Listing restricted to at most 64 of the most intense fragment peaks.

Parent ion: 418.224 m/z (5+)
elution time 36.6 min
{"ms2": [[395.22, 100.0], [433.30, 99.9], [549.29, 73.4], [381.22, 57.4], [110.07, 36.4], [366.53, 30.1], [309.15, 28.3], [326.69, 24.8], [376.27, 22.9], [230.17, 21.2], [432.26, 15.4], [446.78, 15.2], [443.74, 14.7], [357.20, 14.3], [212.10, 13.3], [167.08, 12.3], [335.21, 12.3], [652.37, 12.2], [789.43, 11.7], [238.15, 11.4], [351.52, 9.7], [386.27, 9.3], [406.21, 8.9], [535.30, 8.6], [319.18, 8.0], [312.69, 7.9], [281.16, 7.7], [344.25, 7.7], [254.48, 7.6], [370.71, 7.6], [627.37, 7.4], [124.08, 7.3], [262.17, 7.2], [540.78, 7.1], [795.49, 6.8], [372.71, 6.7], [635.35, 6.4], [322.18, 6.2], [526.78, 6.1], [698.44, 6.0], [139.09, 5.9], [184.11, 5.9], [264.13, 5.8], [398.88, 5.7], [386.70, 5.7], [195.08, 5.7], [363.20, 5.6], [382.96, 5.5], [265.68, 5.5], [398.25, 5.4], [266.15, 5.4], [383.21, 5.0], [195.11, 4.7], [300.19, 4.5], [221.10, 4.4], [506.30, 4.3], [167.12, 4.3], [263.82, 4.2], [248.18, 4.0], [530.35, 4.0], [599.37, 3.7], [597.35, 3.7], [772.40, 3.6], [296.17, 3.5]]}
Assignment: [+229.1629]-RHEHPPNPPVS[+79.9663]PGK[+229.1629]
How sure: near certain, 99%
Formula: C84[13C]8H146N25[15N]2O26P | Calculated mass: 2086.0879 Da | From protein: Activating transcription factor 7-interacting protein 1 (ATF7IP, Q6VMQ6) | Measured neutral mass: 2086.084 Da | Order not shown by the fragments: P6-N7, P9-S11
Peak assignments: y1 = 376.27, y2 = 433.30, y3 = 530.35, y3²⁺ = 265.68, b1 = 386.27, b2²⁺ = 262.17, b3 = 652.37, b3²⁺ = 326.69, b4 = 789.43, b4²⁺ = 395.22, b4³⁺ = 263.82, b5²⁺ = 443.74, b5³⁺ = 296.17, b7²⁺ = 549.29, b7³⁺ = 366.53, b8³⁺ = 398.88, y4-H3PO4 = 599.37, y4-H3PO4²⁺ = 300.19, y5-H3PO4 = 698.44, y6-H3PO4 = 795.49, y6-H3PO4²⁺ = 398.25, y7-H3PO4²⁺ = 446.78, b2-NH3 = 506.30, b3-NH3 = 635.35, b4-NH3 = 772.40, b4-NH3²⁺ = 386.70, b7-NH3²⁺ = 540.78, internal PP-CO = 167.12, internal PN-CO = 184.11, internal PP = 195.11, internal PN = 212.10, internal PPN = 309.15, internal PPNP = 406.21, imm. H = 110.07, intact tag = 230.17

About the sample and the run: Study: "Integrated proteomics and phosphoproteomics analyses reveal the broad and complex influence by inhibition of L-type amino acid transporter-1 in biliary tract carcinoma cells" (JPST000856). The sample is from Homo sapiens. The sample: strain: KKU-213; material: biliary tract cancer cells; extract: IMAC phosphopeptide enrichment. Enzymatic digestion was performed using trypsin. Instrument | Q Exactive.